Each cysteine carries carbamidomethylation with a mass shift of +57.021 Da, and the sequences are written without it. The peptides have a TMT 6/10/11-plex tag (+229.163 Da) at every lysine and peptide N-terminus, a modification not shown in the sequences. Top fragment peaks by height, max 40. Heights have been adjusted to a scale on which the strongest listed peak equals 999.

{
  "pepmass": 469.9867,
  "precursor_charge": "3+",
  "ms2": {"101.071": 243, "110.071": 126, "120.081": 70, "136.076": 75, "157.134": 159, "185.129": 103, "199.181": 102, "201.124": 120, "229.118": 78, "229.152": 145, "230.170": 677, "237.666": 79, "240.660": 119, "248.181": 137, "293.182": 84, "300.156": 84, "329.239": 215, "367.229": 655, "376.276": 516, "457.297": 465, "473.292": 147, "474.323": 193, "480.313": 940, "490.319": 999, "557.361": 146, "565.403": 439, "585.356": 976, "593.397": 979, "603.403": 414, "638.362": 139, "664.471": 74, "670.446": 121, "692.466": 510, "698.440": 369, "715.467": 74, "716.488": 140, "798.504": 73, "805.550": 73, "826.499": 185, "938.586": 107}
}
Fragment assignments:
376.28	y1
490.32	y2
603.40	y3
716.49	y4
367.23	b1
480.31	b2
240.66	b2^2
593.40	b3
692.47	b4
805.55	b5
473.29	y2-17
565.40	a3
664.47	a4
110.07	H immonium
230.17	cleaved tag
Best hit: HLIVLINK
Posterior probability: 99%
Modified residues: only the fixed ones
Theoretical neutral mass: 1406.9379 Da
Precursor error: +0.3 ppm
Explained intensity: 60%
Bonds covered: 7 of 7
Measured neutral mass: 1406.938 Da

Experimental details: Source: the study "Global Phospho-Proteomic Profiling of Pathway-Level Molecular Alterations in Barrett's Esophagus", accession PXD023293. Sample from Homo sapiens. Digestion: trypsin. Note that the instrument was Q Exactive HF-X. These are deconvoluted peaks, so an ion of higher charge, the precursor included, can appear at its 1+ m/z.